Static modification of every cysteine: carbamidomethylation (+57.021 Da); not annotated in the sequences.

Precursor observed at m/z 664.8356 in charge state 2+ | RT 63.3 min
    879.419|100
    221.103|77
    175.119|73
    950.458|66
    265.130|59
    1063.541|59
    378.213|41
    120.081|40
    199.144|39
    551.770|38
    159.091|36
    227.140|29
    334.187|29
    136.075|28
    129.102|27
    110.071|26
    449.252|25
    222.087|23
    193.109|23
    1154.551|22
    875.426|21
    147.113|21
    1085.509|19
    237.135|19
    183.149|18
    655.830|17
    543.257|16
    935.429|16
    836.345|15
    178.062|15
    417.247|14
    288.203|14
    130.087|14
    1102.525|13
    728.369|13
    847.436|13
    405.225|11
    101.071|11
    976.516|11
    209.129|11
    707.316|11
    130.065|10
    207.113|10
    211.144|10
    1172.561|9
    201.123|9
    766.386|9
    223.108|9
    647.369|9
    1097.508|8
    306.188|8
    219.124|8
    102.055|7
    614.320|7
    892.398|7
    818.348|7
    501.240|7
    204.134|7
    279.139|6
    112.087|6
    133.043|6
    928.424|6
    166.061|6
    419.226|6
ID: (+26)-LSPLGEEMRDR (outside chance)
Fragment annotation:
ion	m/z
imm. E	102.055
imm. R-NH3	112.087
y_1	175.119
a_2	199.144
b_2-H2O	209.129
b_2	227.140
y_9-NH3(2+)	543.257
y_9(2+)	551.770
precursor-H2O(2+)	655.830
y_6-NH3	818.348
y_7	892.398
y_9-NH3	1085.509
y_9	1102.525
b_10	1154.551

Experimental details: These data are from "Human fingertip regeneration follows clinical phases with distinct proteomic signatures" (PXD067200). Biological source: Homo sapiens. Conditions of this sample: material: wound fluid; clinical group: fingertip amputation wound; treatment: silicone finger cap. Proteins were digested with trypsin. The mass spectrometer used for acquisition was Q Exactive HF.